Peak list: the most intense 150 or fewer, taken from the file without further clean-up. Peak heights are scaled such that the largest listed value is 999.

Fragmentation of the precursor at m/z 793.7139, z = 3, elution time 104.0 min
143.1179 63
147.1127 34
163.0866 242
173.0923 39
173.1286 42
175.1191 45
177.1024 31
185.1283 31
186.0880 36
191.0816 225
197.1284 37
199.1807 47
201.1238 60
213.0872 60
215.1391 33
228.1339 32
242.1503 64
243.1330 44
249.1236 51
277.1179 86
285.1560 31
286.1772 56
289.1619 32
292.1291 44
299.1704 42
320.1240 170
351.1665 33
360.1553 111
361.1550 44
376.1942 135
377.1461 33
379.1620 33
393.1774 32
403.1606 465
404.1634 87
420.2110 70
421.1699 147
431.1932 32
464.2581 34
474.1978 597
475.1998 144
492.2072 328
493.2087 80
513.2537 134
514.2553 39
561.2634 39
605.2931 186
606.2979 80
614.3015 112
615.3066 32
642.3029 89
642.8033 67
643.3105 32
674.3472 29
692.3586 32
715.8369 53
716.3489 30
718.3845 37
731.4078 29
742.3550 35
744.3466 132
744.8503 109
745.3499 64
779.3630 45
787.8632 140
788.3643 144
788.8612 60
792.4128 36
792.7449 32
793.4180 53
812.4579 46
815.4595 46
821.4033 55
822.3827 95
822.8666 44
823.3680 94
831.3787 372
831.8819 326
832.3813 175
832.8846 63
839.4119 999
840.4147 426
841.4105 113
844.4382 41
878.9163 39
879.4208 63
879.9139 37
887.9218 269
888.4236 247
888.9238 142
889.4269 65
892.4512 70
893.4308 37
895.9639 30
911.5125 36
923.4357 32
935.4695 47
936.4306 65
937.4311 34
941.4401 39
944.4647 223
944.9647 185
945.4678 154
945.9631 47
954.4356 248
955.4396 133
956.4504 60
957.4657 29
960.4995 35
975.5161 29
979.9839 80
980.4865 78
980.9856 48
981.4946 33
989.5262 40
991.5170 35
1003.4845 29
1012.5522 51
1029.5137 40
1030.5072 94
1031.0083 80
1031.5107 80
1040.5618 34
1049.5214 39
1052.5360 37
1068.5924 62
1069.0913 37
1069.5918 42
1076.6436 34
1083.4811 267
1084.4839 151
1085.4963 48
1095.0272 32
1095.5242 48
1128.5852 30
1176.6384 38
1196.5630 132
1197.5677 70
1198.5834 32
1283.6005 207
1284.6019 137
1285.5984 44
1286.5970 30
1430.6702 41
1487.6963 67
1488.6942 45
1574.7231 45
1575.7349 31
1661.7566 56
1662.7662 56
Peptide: [Carbamyl]-FETALLSSGFSLEDPQTHSNR [very strong]
Chemical formula: C102H155N29O37
Precursor error: +2.5 ppm
Share of listed intensity explained: 83%
Bond coverage: 20 of 20
Protein match: Heat shock protein HSP 90-beta (HSP90AB1, P08238)
Location: 659-679
Taxon: Homo sapiens
Stretches of unproven order: none
Fragment ions:
a1: 163.0866
internal TA: 173.0923
internal LS-CO: 173.1286
y1: 175.1191
internal AL: 185.1283
b1: 191.0816
internal LS: 201.1238
internal DP: 213.0872
internal LE-CO: 215.1391
internal LE: 243.1330
internal TAL: 286.1772
y2: 289.1619
a2: 292.1291
b2: 320.1240
y3: 376.1942
internal SSGF: 379.1620
a3: 393.1774
b3-H2O: 403.1606
b3-H2O iso1: 404.1634
y7++: 420.2110
b3: 421.1699
b4-H2O: 474.1978
b4-H2O iso1: 475.1998
b4: 492.2072
b4 iso1: 493.2087
y4: 513.2537
y4 iso1: 514.2553
b5: 605.2931
b5 iso1: 606.2979
y5: 614.3015
y5 iso1: 615.3066
y11++: 642.3029
y11++ iso1: 642.8033
y11++ iso2: 643.3105
y12++: 715.8369
b6: 718.3845
y6: 742.3550
y13++: 744.3466
y13++ iso1: 744.8503
y13++ iso2: 745.3499
y14++: 787.8632
y14++ iso1: 788.3643
y14++ iso2: 788.8612
y7-H2O: 821.4033
y7-NH3: 822.3827
y15-NH3++: 822.8666
y15++: 831.3787
y15++ iso1: 831.8819
y15++ iso2: 832.3813
y15++ iso3: 832.8846
y7: 839.4119
y7 iso1: 840.4147
y7 iso2: 841.4105
y16-H2O++: 878.9163
y16-H2O++ iso1: 879.4208
y16++: 887.9218
y16++ iso1: 888.4236
y16++ iso2: 888.9238
y16++ iso3: 889.4269
y8-H2O: 936.4306
y8-H2O iso1: 937.4311
y17++: 944.4647
y17++ iso1: 944.9647
y17++ iso2: 945.4678
y17++ iso3: 945.9631
y8: 954.4356
y8 iso1: 955.4396
y8 iso2: 956.4504
y18++: 979.9839
y18++ iso1: 980.4865
y18++ iso2: 980.9856
y18++ iso3: 981.4946
y19++: 1030.5072
y19++ iso1: 1031.0083
y19++ iso2: 1031.5107
y9: 1083.4811
y9 iso1: 1084.4839
y9 iso2: 1085.4963
y20++: 1095.0272
y20++ iso1: 1095.5242
y10: 1196.5630
y10 iso1: 1197.5677
y11: 1283.6005
y11 iso1: 1284.6019
y11 iso2: 1285.5984
y11 iso3: 1286.5970
y12: 1430.6702
y13: 1487.6963
y13 iso1: 1488.6942
y14: 1574.7231
y14 iso1: 1575.7349
y15: 1661.7566
y15 iso1: 1662.7662

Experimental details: The sample was taken from Homo sapiens. Experimental condition: strain: NB4; material: cells; medium: RPMI-1640; method: label-free nanoLC-MS/MS, Q Exactive, Top10 HCD. Fragmented using HCD.